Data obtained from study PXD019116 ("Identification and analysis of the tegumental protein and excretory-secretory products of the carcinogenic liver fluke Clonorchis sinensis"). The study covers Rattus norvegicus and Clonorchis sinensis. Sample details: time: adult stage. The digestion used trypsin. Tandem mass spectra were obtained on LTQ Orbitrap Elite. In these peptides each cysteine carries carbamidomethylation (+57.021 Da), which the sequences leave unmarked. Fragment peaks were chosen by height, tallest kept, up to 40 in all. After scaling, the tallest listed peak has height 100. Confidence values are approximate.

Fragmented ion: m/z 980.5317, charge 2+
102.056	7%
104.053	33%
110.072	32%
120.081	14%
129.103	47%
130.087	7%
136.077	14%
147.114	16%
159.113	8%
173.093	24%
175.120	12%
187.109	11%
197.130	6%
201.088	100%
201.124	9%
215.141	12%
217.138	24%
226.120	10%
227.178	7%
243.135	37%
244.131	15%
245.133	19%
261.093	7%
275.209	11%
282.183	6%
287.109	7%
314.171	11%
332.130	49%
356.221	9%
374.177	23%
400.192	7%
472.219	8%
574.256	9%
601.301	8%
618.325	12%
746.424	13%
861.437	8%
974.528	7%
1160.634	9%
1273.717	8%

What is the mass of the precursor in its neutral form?
Applying (m/z − 1.00728) × 2 yields 1959.049 Da.

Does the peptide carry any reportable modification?
No, there is none to report.

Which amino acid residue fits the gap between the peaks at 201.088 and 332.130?
Here the gap is 131.042, a match for methionine (M) with its residue mass of 131.040.

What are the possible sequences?
AEMLELLSVLDKNNDKK
Match confidence: high

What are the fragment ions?
201.09 b2, 332.13 b3, 129.10 y1-H2O, 243.14 LE internal, 104.05 imm(M), 217.14 ML-CO internal, 173.09 a2, 374.18 EML internal, 245.13 ML internal, 147.11 y1, 244.13 DK internal, 746.42 y6, 215.14 LE-CO internal, 618.33 y5, 187.11 SV internal, 275.21 y2, 201.12 LS internal, 1160.63 y10, 356.22 LEL internal, 574.26 b5, 1273.72 y11, 601.30 y5-NH3, 159.11 SV-CO internal, 472.22 DKNN internal, 974.53 y8, 130.09 y1-NH3, 261.09 EM internal, 102.06 imm(E), 227.18 LL internal

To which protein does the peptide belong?
Uncharacterized protein (CLF_104621, G7YNX5, Clonorchis sinensis), residues 8 to 24.